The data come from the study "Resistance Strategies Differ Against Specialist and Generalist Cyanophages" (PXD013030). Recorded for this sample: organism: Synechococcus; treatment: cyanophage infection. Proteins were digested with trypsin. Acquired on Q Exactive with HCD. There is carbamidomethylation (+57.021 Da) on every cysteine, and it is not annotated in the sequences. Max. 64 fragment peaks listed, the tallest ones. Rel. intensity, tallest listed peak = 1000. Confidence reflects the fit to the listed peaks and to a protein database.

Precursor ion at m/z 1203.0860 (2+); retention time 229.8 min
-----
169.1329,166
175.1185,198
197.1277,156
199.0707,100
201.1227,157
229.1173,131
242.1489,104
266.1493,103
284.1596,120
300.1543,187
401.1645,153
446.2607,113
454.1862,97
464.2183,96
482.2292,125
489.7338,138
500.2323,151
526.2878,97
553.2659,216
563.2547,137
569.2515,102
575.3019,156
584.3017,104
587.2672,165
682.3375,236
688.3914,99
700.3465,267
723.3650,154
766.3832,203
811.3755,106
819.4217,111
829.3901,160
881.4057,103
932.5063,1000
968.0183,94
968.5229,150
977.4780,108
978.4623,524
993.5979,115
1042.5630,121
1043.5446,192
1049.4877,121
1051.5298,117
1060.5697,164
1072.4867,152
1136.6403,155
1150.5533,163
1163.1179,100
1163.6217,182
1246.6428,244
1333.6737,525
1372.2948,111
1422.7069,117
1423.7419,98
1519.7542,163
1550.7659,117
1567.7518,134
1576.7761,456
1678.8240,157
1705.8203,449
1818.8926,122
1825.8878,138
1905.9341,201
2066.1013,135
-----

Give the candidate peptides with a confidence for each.
1. STDPVSIEGWSWQPFLEDAIK: secure

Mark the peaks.
internal-PV-CO (169.1329); internal-PV (197.1277); internal-SI (201.1227); internal-PVS-H2O (266.1493); internal-PVS (284.1596); internal-IEG (300.1543); b4 (401.1645); y4 (446.2607); b5-H2O (482.2292); b5 (500.2323); internal-PVSIE (526.2878); b6-H2O (569.2515); y5 (575.3019); b6 (587.2672); b7-H2O (682.3375); y6 (688.3914); b7 (700.3465); b8-H2O (811.3755); b8 (829.3901); y8 (932.5063); y9-H2O (1042.5630); y9-NH3 (1043.5446); y18(2+) (1051.5298); y9 (1060.5697); b10 (1072.4867); y20-H2O(2+) (1150.5533); y10 (1246.6428); y11 (1333.6737); y12 (1519.7542); y13 (1576.7761); y14 (1705.8203); y15 (1818.8926); y16 (1905.9341)

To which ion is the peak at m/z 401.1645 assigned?
m/z 401.1645 is labelled b4, which refers to the first 4 residues (STDP), charge 1+.